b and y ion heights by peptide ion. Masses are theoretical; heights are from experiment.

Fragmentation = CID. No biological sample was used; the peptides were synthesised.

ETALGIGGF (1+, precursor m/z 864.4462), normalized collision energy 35
280.1292 | 11 y3
302.1347 | 1 b3
393.2133 | 19 y4
415.2187 | 11 b4
450.2347 | 56 y5
472.2402 | 19 b5
563.3188 | 58 y6
585.3243 | 86 b6
634.3559 | 29 y7
642.3457 | 40 b7
699.3672 | 100 b8
735.4036 | 6 y8

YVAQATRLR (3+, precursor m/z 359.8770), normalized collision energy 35
144.6051 | 1 y2^2+
175.1190 | 1 y1
222.6557 | 1 y3^2+
263.1390 | 11 b2
273.1795 | 1 y4^2+
288.2030 | 1 y2
308.6981 | 1 y5^2+
334.1761 | 1 b3
372.7274 | 2 y6^2+
395.7140 | 1 b7^2+
408.2459 | 100 y7^2+
444.3041 | 1 y3
452.2560 | 1 b8^2+
457.7802 | 7 y8^2+
462.2347 | 1 b4
533.2719 | 1 b5
545.3518 | 1 y4
616.3889 | 1 y5
790.4206 | 1 b7

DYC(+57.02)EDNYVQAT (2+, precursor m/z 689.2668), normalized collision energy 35
279.0975 | 6 b2
319.1612 | 35 y3
418.2296 | 39 y4
439.1282 | 35 b3
568.1708 | 44 b4
581.2930 | 89 y5
695.3359 | 8 y6
797.2407 | 69 b6
810.3629 | 27 y7
939.4054 | 19 y8
960.3040 | 99 b7
1059.3724 | 100 b8
1099.4360 | 6 y9
1187.4310 | 81 b9
1258.4681 | 21 b10
1262.4994 | 1 y10

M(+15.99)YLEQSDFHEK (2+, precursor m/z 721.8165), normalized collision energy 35
276.1554 | 8 y2
311.1060 | 40 b2
381.6745 | 1 y6^2+
413.2143 | 12 y3
424.1901 | 51 b3
510.2251 | 2 y8^2+
553.2327 | 21 b4
560.2827 | 38 y4
566.7671 | 14 y9^2+
584.2424 | 2 b9^2+
648.2988 | 7 y10^2+
648.7637 | 7 b10^2+
675.3097 | 19 y5
681.2913 | 49 b5
762.3417 | 54 y6
768.3232 | 4 b6
883.3502 | 18 b7
890.4003 | 54 y7
1019.4429 | 100 y8
1030.4186 | 7 b8
1132.5270 | 74 y9
1167.4775 | 21 b9
1295.5902 | 5 y10
1296.5201 | 13 b10